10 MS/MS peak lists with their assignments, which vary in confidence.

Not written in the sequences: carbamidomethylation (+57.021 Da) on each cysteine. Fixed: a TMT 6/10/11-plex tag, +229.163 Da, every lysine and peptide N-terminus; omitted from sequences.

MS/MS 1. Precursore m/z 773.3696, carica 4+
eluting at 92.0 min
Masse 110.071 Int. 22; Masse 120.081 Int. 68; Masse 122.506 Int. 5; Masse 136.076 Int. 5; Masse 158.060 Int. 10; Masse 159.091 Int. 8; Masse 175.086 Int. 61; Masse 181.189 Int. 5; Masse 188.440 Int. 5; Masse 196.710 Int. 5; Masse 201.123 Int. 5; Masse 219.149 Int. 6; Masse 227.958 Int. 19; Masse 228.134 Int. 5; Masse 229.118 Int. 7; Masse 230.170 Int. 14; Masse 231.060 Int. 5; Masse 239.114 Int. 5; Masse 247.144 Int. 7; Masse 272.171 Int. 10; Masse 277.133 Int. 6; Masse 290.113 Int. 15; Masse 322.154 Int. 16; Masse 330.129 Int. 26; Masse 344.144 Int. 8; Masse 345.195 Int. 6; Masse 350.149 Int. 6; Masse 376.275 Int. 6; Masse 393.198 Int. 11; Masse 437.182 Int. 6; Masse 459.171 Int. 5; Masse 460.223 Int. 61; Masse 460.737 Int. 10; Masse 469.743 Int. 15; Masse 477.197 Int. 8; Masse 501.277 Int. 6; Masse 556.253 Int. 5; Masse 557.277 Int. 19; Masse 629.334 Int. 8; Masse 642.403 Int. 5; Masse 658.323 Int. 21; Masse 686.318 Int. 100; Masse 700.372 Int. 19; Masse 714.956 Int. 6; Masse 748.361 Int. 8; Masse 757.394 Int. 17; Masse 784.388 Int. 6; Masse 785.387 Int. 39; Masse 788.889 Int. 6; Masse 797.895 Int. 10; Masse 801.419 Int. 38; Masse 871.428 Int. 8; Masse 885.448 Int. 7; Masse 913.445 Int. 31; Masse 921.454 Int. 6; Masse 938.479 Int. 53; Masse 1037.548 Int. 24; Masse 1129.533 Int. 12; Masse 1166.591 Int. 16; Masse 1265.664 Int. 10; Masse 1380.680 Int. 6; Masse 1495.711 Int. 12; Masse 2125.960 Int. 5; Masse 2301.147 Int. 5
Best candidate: not identified

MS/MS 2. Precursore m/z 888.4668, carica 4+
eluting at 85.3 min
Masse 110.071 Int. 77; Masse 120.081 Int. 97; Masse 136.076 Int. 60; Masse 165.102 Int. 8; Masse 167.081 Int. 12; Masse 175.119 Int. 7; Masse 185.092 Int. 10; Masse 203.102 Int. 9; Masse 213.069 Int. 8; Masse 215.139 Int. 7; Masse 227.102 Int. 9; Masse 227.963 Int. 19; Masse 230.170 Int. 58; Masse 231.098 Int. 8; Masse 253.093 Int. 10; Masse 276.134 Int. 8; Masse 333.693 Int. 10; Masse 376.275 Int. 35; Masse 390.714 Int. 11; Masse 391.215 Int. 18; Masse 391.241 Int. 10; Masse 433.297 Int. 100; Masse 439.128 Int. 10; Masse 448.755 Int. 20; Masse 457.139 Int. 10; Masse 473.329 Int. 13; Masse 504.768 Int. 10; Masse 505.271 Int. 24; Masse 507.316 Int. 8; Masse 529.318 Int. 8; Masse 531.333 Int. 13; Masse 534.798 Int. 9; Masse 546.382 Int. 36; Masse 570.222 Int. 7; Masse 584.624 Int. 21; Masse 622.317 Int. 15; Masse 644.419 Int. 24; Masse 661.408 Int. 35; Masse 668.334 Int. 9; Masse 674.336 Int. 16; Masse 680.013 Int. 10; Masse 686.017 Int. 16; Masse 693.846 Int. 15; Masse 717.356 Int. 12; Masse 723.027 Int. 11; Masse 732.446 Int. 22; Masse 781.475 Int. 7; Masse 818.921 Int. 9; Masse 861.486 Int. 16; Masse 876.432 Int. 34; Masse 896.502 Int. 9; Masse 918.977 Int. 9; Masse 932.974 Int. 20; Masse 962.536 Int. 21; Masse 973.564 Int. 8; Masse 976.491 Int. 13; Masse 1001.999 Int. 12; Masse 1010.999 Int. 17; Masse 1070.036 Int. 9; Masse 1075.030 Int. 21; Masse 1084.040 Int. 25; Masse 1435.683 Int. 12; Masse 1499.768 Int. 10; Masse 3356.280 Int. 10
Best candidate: no peptide assigned

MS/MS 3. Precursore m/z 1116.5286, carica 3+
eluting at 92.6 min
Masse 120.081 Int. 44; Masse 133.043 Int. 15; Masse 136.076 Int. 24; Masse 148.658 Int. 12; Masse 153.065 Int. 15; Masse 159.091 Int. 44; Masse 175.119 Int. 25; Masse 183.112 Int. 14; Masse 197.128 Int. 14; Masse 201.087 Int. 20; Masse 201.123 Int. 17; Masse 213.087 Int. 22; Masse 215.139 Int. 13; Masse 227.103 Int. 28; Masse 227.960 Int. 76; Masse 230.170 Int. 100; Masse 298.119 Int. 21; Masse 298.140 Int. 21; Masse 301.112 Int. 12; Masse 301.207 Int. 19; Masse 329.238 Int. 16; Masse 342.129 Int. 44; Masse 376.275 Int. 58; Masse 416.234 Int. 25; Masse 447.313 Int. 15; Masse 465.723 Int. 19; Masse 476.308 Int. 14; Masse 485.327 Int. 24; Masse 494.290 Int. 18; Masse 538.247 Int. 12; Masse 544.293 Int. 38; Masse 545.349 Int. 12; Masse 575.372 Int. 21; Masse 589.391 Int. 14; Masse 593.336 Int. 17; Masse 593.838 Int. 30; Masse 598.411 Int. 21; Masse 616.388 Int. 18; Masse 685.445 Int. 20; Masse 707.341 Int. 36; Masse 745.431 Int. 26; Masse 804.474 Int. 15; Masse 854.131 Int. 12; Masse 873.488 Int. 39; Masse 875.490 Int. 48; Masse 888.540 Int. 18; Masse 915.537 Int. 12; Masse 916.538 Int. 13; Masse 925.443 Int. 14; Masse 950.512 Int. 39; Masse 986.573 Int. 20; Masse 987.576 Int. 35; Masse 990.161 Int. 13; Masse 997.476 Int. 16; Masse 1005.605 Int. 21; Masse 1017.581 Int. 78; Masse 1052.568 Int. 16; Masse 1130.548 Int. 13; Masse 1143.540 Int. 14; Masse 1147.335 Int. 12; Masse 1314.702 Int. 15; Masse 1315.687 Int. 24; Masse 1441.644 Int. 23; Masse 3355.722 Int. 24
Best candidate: unknown

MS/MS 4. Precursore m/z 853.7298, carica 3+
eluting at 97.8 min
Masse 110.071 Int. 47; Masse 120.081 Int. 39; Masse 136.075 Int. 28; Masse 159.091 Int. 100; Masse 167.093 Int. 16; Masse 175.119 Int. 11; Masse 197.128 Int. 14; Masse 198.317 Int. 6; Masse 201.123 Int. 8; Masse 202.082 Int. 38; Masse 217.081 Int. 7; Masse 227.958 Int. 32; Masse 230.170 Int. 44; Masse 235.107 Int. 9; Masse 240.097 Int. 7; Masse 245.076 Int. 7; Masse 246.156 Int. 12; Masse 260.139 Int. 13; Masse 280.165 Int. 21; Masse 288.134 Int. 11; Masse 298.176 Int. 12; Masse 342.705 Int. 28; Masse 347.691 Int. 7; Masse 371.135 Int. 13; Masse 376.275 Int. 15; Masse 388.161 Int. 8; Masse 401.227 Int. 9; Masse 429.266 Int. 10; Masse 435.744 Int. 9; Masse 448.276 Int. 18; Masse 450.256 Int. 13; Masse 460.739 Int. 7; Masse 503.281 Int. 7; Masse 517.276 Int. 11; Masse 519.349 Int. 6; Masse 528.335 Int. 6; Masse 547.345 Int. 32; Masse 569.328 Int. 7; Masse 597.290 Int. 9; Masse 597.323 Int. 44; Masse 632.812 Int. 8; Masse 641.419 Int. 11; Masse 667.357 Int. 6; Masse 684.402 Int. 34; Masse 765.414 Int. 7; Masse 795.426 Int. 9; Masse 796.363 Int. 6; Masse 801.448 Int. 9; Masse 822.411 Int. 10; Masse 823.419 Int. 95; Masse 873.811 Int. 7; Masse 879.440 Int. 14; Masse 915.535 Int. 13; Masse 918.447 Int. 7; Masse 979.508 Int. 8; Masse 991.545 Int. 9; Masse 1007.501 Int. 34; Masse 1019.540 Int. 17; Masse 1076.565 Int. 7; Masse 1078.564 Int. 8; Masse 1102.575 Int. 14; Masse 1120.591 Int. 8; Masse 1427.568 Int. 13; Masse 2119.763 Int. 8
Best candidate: no peptide assigned

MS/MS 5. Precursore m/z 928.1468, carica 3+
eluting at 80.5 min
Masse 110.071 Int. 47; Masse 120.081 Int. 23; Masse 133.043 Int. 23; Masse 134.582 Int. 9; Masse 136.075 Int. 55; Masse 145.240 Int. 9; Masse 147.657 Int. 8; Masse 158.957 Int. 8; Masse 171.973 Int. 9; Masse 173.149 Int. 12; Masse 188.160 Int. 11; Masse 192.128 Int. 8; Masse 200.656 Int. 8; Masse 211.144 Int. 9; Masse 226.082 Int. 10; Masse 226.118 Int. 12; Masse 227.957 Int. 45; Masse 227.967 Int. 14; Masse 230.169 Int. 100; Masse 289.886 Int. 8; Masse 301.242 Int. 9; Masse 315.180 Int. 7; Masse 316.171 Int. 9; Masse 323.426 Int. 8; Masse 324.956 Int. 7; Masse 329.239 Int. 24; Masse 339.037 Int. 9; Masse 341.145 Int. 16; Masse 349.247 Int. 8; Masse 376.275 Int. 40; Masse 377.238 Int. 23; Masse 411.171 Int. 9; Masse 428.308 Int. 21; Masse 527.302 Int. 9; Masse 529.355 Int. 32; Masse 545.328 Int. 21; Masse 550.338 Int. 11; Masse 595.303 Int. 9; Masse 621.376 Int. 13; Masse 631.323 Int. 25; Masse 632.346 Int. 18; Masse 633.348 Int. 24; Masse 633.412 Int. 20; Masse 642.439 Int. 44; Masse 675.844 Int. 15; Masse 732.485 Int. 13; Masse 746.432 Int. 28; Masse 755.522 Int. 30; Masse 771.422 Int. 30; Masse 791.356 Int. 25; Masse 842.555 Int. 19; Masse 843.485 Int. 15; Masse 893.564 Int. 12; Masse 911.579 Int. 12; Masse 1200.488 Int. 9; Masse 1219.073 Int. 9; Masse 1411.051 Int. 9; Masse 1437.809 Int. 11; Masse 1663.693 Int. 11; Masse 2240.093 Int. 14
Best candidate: FPAPEPQDCLLHDDWVSAVK [very likely]
Peak identities:
Masse 110.071 Int. 47 Imm-H; Masse 120.081 Int. 23 Imm-F; Masse 133.043 Int. 23 Imm-C(cam); Masse 134.582 Int. 9 ?; Masse 136.075 Int. 55 ?; Masse 145.240 Int. 9 ?; Masse 147.657 Int. 8 ?; Masse 158.957 Int. 8 ?; Masse 171.973 Int. 9 ?; Masse 173.149 Int. 12 ?; Masse 188.160 Int. 11 ?; Masse 192.128 Int. 8 ?; Masse 200.656 Int. 8 ?; Masse 211.144 Int. 9 ?; Masse 226.082 Int. 10 ?; Masse 226.118 Int. 12 ?; Masse 227.957 Int. 45 ?; Masse 227.967 Int. 14 ?; Masse 230.169 Int. 100 cleaved tag; Masse 289.886 Int. 8 ?; Masse 301.242 Int. 9 ?; Masse 315.180 Int. 7 ?; Masse 316.171 Int. 9 ?; Masse 323.426 Int. 8 ?; Masse 324.956 Int. 7 ?; Masse 329.239 Int. 24 ?; Masse 339.037 Int. 9 ?; Masse 341.145 Int. 16 internal PQD; Masse 349.247 Int. 8 a1; Masse 376.275 Int. 40 y1; Masse 377.238 Int. 23 b1; Masse 411.171 Int. 9 ?; Masse 428.308 Int. 21 ?; Masse 527.302 Int. 9 ?; Masse 529.355 Int. 32 y3-17; Masse 545.328 Int. 21 b3; Masse 550.338 Int. 11 ?; Masse 595.303 Int. 9 ?; Masse 621.376 Int. 13 ?; Masse 631.323 Int. 25 ?; Masse 632.346 Int. 18 ?; Masse 633.348 Int. 24 ?; Masse 633.412 Int. 20 y4; Masse 642.439 Int. 44 ?; Masse 675.844 Int. 15 ?; Masse 732.485 Int. 13 y5; Masse 746.432 Int. 28 ?; Masse 755.522 Int. 30 ?; Masse 771.422 Int. 30 b5; Masse 791.356 Int. 25 ?; Masse 842.555 Int. 19 ?; Masse 843.485 Int. 15 ?; Masse 893.564 Int. 12 ?; Masse 911.579 Int. 12 ?; Masse 1200.488 Int. 9 ?; Masse 1219.073 Int. 9 ?; Masse 1411.051 Int. 9 ?; Masse 1437.809 Int. 11 ?; Masse 1663.693 Int. 11 ?; Masse 2240.093 Int. 14 ?

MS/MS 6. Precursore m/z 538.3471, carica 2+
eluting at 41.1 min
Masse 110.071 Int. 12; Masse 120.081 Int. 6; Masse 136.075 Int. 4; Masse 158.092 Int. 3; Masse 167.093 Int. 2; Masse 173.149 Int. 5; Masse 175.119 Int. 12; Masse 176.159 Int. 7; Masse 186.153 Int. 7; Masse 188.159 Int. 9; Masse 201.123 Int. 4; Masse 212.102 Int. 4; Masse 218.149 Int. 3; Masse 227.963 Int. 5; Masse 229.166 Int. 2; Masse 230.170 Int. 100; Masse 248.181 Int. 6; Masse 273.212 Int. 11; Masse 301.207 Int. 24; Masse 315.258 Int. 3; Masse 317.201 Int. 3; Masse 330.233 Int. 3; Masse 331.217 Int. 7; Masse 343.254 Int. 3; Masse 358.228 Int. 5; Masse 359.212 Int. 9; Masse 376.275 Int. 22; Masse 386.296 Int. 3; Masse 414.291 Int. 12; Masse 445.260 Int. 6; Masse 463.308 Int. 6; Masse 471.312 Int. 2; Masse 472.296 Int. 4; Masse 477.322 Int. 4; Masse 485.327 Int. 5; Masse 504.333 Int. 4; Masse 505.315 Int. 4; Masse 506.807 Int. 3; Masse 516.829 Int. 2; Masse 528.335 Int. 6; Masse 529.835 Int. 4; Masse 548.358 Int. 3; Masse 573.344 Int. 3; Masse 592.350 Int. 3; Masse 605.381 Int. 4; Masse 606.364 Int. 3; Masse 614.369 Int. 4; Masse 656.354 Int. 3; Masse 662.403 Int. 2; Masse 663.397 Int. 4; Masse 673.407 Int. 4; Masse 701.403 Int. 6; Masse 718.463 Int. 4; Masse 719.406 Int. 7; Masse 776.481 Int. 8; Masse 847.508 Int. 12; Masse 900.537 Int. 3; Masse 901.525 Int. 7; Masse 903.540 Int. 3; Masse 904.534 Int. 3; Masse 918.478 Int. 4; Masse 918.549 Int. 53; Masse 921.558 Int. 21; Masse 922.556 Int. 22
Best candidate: AGLTGAK [likely]
Peak identities:
Masse 110.071 Int. 12 ?; Masse 120.081 Int. 6 ?; Masse 136.075 Int. 4 ?; Masse 158.092 Int. 3 ?; Masse 167.093 Int. 2 ?; Masse 173.149 Int. 5 ?; Masse 175.119 Int. 12 ?; Masse 176.159 Int. 7 ?; Masse 186.153 Int. 7 ?; Masse 188.159 Int. 9 ?; Masse 201.123 Int. 4 ?; Masse 212.102 Int. 4 ?; Masse 218.149 Int. 3 ?; Masse 227.963 Int. 5 ?; Masse 229.166 Int. 2 ?; Masse 230.170 Int. 100 cleaved tag; Masse 248.181 Int. 6 ?; Masse 273.212 Int. 11 a1; Masse 301.207 Int. 24 b1; Masse 315.258 Int. 3 ?; Masse 317.201 Int. 3 ?; Masse 330.233 Int. 3 a2; Masse 331.217 Int. 7 ?; Masse 343.254 Int. 3 ?; Masse 358.228 Int. 5 b2; Masse 359.212 Int. 9 ?; Masse 376.275 Int. 22 y1; Masse 386.296 Int. 3 ?; Masse 414.291 Int. 12 ?; Masse 445.260 Int. 6 ?; Masse 463.308 Int. 6 ?; Masse 471.312 Int. 2 b3; Masse 472.296 Int. 4 ?; Masse 477.322 Int. 4 ?; Masse 485.327 Int. 5 ?; Masse 504.333 Int. 4 y3; Masse 505.315 Int. 4 ?; Masse 506.807 Int. 3 ?; Masse 516.829 Int. 2 ?; Masse 528.335 Int. 6 ?; Masse 529.835 Int. 4 parent-17^2+; Masse 548.358 Int. 3 ?; Masse 573.344 Int. 3 ?; Masse 592.350 Int. 3 ?; Masse 605.381 Int. 4 y4; Masse 606.364 Int. 3 ?; Masse 614.369 Int. 4 ?; Masse 656.354 Int. 3 ?; Masse 662.403 Int. 2 ?; Masse 663.397 Int. 4 ?; Masse 673.407 Int. 4 ?; Masse 701.403 Int. 6 ?; Masse 718.463 Int. 4 y5; Masse 719.406 Int. 7 ?; Masse 776.481 Int. 8 ?; Masse 847.508 Int. 12 ?; Masse 900.537 Int. 3 ?; Masse 901.525 Int. 7 ?; Masse 903.540 Int. 3 ?; Masse 904.534 Int. 3 ?; Masse 918.478 Int. 4 ?; Masse 918.549 Int. 53 ?; Masse 921.558 Int. 21 ?; Masse 922.556 Int. 22 ?

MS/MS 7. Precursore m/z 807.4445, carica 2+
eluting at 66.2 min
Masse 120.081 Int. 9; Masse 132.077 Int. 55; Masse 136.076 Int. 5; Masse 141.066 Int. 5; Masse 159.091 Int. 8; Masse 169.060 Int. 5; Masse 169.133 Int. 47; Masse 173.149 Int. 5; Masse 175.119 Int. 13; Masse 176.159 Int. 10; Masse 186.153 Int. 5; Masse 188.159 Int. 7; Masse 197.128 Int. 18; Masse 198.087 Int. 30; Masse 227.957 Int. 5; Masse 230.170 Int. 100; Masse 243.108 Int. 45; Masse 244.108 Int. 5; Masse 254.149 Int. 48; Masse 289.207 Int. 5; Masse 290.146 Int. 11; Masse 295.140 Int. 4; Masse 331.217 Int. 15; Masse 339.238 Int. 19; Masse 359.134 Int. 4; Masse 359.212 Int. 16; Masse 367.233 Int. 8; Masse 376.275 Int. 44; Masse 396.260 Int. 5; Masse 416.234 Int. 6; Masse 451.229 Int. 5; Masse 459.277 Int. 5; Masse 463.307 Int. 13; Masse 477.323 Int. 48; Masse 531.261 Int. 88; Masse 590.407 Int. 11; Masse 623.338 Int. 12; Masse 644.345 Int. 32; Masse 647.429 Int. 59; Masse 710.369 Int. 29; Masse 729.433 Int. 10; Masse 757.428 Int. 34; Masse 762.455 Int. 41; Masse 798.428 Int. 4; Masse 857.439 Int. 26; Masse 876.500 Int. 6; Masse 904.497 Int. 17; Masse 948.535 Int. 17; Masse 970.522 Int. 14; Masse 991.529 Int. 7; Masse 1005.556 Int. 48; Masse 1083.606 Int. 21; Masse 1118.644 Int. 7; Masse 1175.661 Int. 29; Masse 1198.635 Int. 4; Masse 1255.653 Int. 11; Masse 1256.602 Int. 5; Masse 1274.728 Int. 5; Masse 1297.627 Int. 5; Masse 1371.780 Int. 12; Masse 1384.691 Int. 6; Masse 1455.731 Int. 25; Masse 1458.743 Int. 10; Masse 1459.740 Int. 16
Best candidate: ERELGCYTK [toss-up]
Peak identities:
Masse 120.081 Int. 9 ?; Masse 132.077 Int. 55 ?; Masse 136.076 Int. 5 Imm-Y; Masse 141.066 Int. 5 ?; Masse 159.091 Int. 8 ?; Masse 169.060 Int. 5 ?; Masse 169.133 Int. 47 ?; Masse 173.149 Int. 5 ?; Masse 175.119 Int. 13 ?; Masse 176.159 Int. 10 ?; Masse 186.153 Int. 5 ?; Masse 188.159 Int. 7 ?; Masse 197.128 Int. 18 ?; Masse 198.087 Int. 30 ?; Masse 227.957 Int. 5 ?; Masse 230.170 Int. 100 cleaved tag; Masse 243.108 Int. 45 ?; Masse 244.108 Int. 5 ?; Masse 254.149 Int. 48 ?; Masse 289.207 Int. 5 ?; Masse 290.146 Int. 11 ?; Masse 295.140 Int. 4 ?; Masse 331.217 Int. 15 a1; Masse 339.238 Int. 19 ?; Masse 359.134 Int. 4 ?; Masse 359.212 Int. 16 b1; Masse 367.233 Int. 8 ?; Masse 376.275 Int. 44 y1; Masse 396.260 Int. 5 ?; Masse 416.234 Int. 6 ?; Masse 451.229 Int. 5 ?; Masse 459.277 Int. 5 ?; Masse 463.307 Int. 13 ?; Masse 477.323 Int. 48 y2; Masse 531.261 Int. 88 ?; Masse 590.407 Int. 11 ?; Masse 623.338 Int. 12 ?; Masse 644.345 Int. 32 ?; Masse 647.429 Int. 59 ?; Masse 710.369 Int. 29 ?; Masse 729.433 Int. 10 ?; Masse 757.428 Int. 34 ?; Masse 762.455 Int. 41 ?; Masse 798.428 Int. 4 parent-18^2+; Masse 857.439 Int. 26 y5; Masse 876.500 Int. 6 ?; Masse 904.497 Int. 17 ?; Masse 948.535 Int. 17 ?; Masse 970.522 Int. 14 y6; Masse 991.529 Int. 7 ?; Masse 1005.556 Int. 48 ?; Masse 1083.606 Int. 21 ?; Masse 1118.644 Int. 7 ?; Masse 1175.661 Int. 29 ?; Masse 1198.635 Int. 4 ?; Masse 1255.653 Int. 11 y8; Masse 1256.602 Int. 5 ?; Masse 1274.728 Int. 5 ?; Masse 1297.627 Int. 5 ?; Masse 1371.780 Int. 12 ?; Masse 1384.691 Int. 6 ?; Masse 1455.731 Int. 25 ?; Masse 1458.743 Int. 10 ?; Masse 1459.740 Int. 16 ?

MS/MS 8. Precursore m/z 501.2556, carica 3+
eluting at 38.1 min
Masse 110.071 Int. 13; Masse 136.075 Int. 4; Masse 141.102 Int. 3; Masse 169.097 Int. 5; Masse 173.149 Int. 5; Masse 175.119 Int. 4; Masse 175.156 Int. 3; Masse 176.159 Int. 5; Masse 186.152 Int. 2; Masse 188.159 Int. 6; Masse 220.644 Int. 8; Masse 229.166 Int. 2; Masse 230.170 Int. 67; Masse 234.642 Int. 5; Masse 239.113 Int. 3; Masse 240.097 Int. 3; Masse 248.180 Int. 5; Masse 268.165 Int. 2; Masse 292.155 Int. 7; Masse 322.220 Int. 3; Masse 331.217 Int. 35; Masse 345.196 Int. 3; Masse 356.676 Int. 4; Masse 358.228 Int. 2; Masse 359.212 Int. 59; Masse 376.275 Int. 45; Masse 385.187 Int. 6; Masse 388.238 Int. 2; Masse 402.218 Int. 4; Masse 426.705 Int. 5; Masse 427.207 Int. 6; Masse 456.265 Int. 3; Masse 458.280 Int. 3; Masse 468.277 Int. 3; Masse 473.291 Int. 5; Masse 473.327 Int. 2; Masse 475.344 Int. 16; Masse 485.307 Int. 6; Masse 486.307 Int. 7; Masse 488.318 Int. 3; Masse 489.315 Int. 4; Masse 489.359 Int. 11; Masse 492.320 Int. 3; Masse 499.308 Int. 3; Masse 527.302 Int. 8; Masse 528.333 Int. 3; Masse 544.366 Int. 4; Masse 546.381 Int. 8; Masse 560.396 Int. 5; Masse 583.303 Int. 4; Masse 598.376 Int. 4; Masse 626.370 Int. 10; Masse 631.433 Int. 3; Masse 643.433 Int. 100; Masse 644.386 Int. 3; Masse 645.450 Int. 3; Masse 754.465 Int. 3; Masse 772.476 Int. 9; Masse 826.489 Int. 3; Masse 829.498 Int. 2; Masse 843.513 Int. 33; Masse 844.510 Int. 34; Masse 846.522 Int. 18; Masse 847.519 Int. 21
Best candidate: no reliable match

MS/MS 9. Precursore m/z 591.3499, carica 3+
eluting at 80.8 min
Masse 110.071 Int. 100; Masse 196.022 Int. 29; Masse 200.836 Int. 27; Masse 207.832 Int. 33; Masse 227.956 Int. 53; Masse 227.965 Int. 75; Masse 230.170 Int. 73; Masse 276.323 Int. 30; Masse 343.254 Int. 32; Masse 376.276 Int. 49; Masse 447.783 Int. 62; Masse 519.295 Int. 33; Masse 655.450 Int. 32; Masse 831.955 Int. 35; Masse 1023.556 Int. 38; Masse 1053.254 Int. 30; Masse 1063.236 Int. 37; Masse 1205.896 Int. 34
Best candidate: no confident match

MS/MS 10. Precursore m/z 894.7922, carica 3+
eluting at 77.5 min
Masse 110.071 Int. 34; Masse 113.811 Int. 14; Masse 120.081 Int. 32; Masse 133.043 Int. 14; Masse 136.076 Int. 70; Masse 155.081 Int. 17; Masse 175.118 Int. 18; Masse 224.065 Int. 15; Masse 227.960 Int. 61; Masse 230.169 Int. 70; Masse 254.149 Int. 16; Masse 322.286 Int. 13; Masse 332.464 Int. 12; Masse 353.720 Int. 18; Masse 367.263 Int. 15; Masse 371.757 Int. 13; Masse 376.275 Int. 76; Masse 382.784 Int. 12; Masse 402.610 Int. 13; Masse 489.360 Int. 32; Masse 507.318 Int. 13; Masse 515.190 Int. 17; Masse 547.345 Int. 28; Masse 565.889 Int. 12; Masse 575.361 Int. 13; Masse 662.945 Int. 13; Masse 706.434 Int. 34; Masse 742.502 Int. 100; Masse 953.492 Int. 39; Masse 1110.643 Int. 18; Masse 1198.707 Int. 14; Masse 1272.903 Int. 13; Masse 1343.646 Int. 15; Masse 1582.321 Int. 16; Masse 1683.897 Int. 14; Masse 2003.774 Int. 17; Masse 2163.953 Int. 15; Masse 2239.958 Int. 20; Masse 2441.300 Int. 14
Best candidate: FGLYQDYGTNTCAGYPGVIK [very likely]
Peak identities:
Masse 110.071 Int. 34 ?; Masse 113.811 Int. 14 ?; Masse 120.081 Int. 32 Imm-F; Masse 133.043 Int. 14 Imm-C(cam); Masse 136.076 Int. 70 Imm-Y; Masse 155.081 Int. 17 ?; Masse 175.118 Int. 18 ?; Masse 224.065 Int. 15 ?; Masse 227.960 Int. 61 ?; Masse 230.169 Int. 70 cleaved tag; Masse 254.149 Int. 16 internal PGV; Masse 322.286 Int. 13 ?; Masse 332.464 Int. 12 ?; Masse 353.720 Int. 18 ?; Masse 367.263 Int. 15 ?; Masse 371.757 Int. 13 y5^2+; Masse 376.275 Int. 76 y1; Masse 382.784 Int. 12 ?; Masse 402.610 Int. 13 ?; Masse 489.360 Int. 32 y2; Masse 507.318 Int. 13 ?; Masse 515.190 Int. 17 ?; Masse 547.345 Int. 28 b3; Masse 565.889 Int. 12 ?; Masse 575.361 Int. 13 ?; Masse 662.945 Int. 13 ?; Masse 706.434 Int. 34 ?; Masse 742.502 Int. 100 y5; Masse 953.492 Int. 39 b6; Masse 1110.643 Int. 18 ?; Masse 1198.707 Int. 14 ?; Masse 1272.903 Int. 13 ?; Masse 1343.646 Int. 15 ?; Masse 1582.321 Int. 16 ?; Masse 1683.897 Int. 14 ?; Masse 2003.774 Int. 17 ?; Masse 2163.953 Int. 15 ?; Masse 2239.958 Int. 20 ?; Masse 2441.300 Int. 14 ?

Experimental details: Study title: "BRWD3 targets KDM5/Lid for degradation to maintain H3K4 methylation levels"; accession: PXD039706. Sample source (organism): Drosophila melanogaster. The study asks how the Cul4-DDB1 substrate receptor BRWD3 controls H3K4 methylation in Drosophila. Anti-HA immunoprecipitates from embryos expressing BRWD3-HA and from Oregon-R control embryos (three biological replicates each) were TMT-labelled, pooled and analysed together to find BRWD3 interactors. Enzyme used for proteolysis: trypsin. Fragmentation: HCD; instrument: Orbitrap Fusion.